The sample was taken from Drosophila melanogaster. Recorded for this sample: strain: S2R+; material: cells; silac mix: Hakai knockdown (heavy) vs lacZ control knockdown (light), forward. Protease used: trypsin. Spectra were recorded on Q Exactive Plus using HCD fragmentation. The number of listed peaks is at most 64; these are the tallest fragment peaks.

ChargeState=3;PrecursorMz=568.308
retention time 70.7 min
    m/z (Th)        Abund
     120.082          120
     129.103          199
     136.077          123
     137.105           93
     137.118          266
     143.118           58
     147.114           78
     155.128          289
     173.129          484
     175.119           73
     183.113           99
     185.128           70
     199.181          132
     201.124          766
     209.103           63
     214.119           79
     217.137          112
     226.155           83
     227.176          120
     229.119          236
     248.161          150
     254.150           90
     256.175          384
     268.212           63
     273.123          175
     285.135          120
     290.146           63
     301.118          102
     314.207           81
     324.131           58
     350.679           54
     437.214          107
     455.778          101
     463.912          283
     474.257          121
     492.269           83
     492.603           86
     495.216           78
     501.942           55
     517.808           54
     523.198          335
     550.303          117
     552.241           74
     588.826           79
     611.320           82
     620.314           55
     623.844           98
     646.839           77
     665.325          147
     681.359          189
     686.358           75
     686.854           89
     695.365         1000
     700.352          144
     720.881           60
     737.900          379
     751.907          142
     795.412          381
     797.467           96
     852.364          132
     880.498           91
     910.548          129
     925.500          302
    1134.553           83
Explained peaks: 147.114 y1 +K, 248.161 y2 +T, 474.257 y4 +PE, 700.352 y6 +PE, 350.679 y6++, 925.500 y8 +PK, 623.844 y11++ +AHI, 681.359 y12++ +N[Deamidated], 737.900 y13++ +L, 492.269 y13+++, 795.412 y14++ +D, 229.119 b2 +LD, 665.325 b6, 129.103 y1-H2O, 201.124 a2, 314.207 a3, 324.131 internal N[Deamidated]AH, 437.214 internal LN[Deamidated]AH, 492.603 y13+++ iso1
Possible sequences:
1. LDLN[Deamidated]AHIPKPEPETK, 98%
Mods: deamidation on N4 | Monoisotopic mass: 1701.8938 Da | Cleavages seen: 10 of 14 | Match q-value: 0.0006 | Neutral mass: 1701.902 Da | Stretches of unproven order: A5-H6, P8-K9, P10-E11, P12-E13